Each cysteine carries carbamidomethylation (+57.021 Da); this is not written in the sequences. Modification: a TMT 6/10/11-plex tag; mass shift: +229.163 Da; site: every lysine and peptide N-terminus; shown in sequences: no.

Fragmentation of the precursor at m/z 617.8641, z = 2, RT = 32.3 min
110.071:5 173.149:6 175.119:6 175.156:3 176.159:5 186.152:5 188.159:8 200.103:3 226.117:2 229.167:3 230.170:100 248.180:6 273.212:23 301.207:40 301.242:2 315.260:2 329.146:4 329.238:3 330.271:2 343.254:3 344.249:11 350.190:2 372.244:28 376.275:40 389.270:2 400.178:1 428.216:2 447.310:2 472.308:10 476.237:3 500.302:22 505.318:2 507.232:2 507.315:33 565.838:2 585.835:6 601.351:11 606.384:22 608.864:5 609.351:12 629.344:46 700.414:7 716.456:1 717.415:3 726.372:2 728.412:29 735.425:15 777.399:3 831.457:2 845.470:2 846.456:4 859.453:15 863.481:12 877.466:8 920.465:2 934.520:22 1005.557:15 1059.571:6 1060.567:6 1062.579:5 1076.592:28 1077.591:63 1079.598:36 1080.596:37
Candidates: {"AAQEVMK": "99%"}
Mass error: -1.7 ppm
Bonds covered: 6 of 6
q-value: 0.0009
Neutral mass: 1233.714 Da
Termini: one end was not made by the enzyme
What each peak is:
mz,ion
230.170,cleaved tag
629.344,b4
376.275,y1
301.207,b1
507.315,y2
728.412,b5
372.244,b2
273.212,a1
934.520,y6
606.384,y3
500.302,b3
735.425,y4
859.453,b6
863.481,y5
609.351,parent-NH3++
601.351,a4
344.249,a2
472.308,a3
700.414,a5
608.864,parent-H2O++
846.456,y5-NH3
329.146,int AQE
200.103,int AQ
717.415,y4-H2O
831.457,a6
845.470,y5-H2O
428.216,int AQEV

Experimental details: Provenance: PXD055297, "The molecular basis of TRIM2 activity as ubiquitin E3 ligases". Species in the dataset: Homo sapiens and Mus musculus. The sample: method: TMT isobaric labelling, high pH reversed-phase fractionation, nanoLC-MS/MS DDA; fraction: fraction 10. The digestion used trypsin. Fragmentation: HCD.